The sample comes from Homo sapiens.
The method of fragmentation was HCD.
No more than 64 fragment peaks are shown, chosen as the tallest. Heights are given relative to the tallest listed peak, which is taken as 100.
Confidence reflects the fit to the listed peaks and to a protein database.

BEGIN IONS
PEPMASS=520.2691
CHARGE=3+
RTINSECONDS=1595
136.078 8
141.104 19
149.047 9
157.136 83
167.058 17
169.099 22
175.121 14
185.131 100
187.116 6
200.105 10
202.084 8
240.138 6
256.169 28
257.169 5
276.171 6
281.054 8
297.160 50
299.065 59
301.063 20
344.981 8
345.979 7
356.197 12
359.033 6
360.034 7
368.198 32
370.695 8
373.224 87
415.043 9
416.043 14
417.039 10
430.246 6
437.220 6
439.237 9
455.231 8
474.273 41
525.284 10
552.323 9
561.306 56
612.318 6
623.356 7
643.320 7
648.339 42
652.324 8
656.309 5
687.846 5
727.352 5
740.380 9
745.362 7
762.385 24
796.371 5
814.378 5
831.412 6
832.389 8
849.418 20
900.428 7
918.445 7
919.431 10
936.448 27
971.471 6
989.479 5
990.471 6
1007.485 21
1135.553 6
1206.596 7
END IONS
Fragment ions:
141.104: AP-CO internal
157.136: a2
169.099: AP internal
175.121: y1
185.131: b2
187.116: y3^2+
200.105: AQ internal
202.084: SN internal
240.138: APA internal
256.169: b3
276.171: y2
297.160: PAQ internal
356.197: y3-NH3
368.198: APAQ internal
373.224: y3
455.231: PAQAS internal
474.273: y4
552.323: b6
561.306: y5
623.356: b7
643.320: y13-H2O^2+
648.339: y6
652.324: y13^2+
687.846: y14^2+
745.362: y7-NH3
762.385: y7
831.412: y8-H2O
832.389: y8-NH3
849.418: y8
918.445: y9-H2O
919.431: y9-NH3
936.448: y9
989.479: y10-H2O
1007.485: y10
1135.553: y11
1206.596: y12
Candidates, best first:
1) ALAPAQASSNSSTPTR (99%)
Modified residues: none; Elemental formula: C63H107N21O25; Calculated mass: 1557.7747 Da; Matched intensity: 75%; Backbone bonds with an ion: 14 of 15; Protein: Golgin subfamily A member 4 (GOLGA4, Q13439); Position in protein: 19-34; Organism: Homo sapiens; Order taken from the database: A1-L2